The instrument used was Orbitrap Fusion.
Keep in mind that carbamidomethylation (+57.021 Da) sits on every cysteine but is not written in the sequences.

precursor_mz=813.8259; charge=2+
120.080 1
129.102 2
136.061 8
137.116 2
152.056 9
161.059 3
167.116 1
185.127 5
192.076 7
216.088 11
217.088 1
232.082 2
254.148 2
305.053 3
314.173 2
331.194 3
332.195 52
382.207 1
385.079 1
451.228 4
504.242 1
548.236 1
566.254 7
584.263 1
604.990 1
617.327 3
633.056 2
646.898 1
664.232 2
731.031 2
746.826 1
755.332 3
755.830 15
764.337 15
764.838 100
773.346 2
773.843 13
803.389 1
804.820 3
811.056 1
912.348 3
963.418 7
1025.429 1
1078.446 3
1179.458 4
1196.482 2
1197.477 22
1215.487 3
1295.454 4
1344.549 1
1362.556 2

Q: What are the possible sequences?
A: R[+10.0083]SQS[+79.9663]DCGELGDFR[+10.0083]
Conf.: 98%

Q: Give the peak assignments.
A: 185.13 = y1+, 332.20 = y2+, 504.24 = y4+, 617.33 = y5+, 803.39 = y7+, 963.42 = y8+, 1078.45 = y9+, 254.15 = b2+, 382.21 = b3+, 664.23 = b5+, 1295.45 = b11+, 167.12 = y1-H2O+, 1362.56 = y12-H3PO4+, 451.23 = b4-H3PO4+, 566.25 = b5-H3PO4+, 912.35 = b8-H3PO4+, 1025.43 = b9-H3PO4+, 1197.48 = b11-H3PO4+, 1344.55 = b12-H3PO4+, 764.84 = p-H3PO4++, 804.82 = p-H2O++, 120.08 = imm F